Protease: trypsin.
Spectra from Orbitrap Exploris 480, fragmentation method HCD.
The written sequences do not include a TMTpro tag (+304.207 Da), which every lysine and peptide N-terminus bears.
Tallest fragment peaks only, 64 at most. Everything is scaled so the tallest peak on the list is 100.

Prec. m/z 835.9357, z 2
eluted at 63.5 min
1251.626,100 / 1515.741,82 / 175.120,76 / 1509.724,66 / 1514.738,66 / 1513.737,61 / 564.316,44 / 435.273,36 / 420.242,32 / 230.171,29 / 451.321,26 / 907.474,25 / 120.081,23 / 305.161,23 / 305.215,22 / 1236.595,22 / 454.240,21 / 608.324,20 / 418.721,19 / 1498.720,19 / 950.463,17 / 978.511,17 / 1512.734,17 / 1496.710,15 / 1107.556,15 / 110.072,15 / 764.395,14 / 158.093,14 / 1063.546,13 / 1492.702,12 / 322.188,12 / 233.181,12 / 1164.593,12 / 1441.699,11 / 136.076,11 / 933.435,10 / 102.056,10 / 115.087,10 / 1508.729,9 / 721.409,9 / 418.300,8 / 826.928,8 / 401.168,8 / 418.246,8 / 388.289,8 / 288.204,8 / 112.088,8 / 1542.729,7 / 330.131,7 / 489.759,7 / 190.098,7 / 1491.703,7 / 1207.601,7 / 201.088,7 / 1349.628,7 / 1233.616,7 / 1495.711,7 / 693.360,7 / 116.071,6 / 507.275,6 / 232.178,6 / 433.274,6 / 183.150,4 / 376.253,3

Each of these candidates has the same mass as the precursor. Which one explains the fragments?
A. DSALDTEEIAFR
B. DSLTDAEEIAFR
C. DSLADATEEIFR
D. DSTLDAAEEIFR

It's D: DSTLDAAEEIFR.

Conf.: 0.99
Ion assignments: y(11)+ 1251.626; y(1)+ 175.120; y(4)+ 564.316; y(3)+ 435.273; b(1)+ 420.242; b(6)+ 907.474; imm. F 120.081; y(2)-NH3+ 305.161; whole tag 305.215; b(9)+ 1236.595; b(3)+ 608.324; y(8)+ 950.463; b(7)+ 978.511; b(8)+ 1107.556; y(6)+ 764.395; y(1)-NH3+ 158.093; y(9)+ 1063.546; y(2)+ 322.188; y(10)+ 1164.593; y(8)-NH3+ 933.435; imm. E 102.056; b(4)+ 721.409; precursor-H2O++ 826.928; int. AAEE 401.168; y(3)-NH3+ 418.246; imm. R-NH3 112.088; int. AEE 330.131; int. AE 201.088; y(11)-H2O+ 1233.616; y(5)+ 693.360; b(2)+ 507.275